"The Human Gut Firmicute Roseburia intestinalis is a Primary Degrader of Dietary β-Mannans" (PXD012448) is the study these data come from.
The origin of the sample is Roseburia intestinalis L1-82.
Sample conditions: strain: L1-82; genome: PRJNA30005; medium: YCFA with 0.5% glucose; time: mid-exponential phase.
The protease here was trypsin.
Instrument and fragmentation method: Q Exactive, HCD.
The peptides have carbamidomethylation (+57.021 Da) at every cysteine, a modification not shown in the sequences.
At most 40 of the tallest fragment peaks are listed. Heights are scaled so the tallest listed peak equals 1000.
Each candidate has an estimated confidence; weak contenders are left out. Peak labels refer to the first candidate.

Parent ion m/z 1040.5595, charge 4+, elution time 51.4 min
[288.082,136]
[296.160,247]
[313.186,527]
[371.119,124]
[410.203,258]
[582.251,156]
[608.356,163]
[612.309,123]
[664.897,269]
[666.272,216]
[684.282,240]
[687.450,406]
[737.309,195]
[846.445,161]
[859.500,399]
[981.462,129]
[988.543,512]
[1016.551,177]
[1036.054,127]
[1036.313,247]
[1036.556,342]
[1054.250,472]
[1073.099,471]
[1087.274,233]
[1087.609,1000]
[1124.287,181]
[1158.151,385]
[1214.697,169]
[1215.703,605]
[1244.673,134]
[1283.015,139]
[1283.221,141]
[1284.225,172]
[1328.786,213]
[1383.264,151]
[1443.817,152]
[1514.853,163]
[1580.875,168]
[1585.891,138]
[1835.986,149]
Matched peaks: 687.45 (y6); 859.50 (y8); 988.54 (y9); 1087.61 (y10); 1215.70 (y11); 608.36 (y11(2+)); 1328.79 (y12); 664.90 (y12(2+)); 1443.82 (y13); 1514.85 (y14); 1585.89 (y15); 1835.99 (y17); 1073.10 (y20(2+)); 1158.15 (y22(2+)); 1214.70 (y23(2+)); 1283.22 (y24(2+)); 1383.26 (y26(2+)); 1580.88 (y30(2+)); 1054.25 (y30(3+)); 1087.27 (y31(3+)); 1244.67 (y36(3+)); 1283.02 (y37(3+)); 313.19 (b3); 296.16 (b3-NH3); 410.20 (b4-H2O); 582.25 (b6-H2O); 684.28 (b7-NH3); 981.46 (b10-H2O); 1036.05 (precursor-H2O(4+)); 288.08 (DGD internal); 1036.31 (precursor-H2O(4+) isotope); 1036.56 (precursor-H2O(4+) 2nd isotope)
Top candidate: QAIDGDTAQVGPQIAEHLGLPVISYAADIKVEGDSVVVKR (90%)
Elemental formula: C183H300N50O60 | Monoisotopic mass: 4158.1961 Da | Cleavages seen: 19 of 39 | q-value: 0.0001 | Observed mass: 4158.209 Da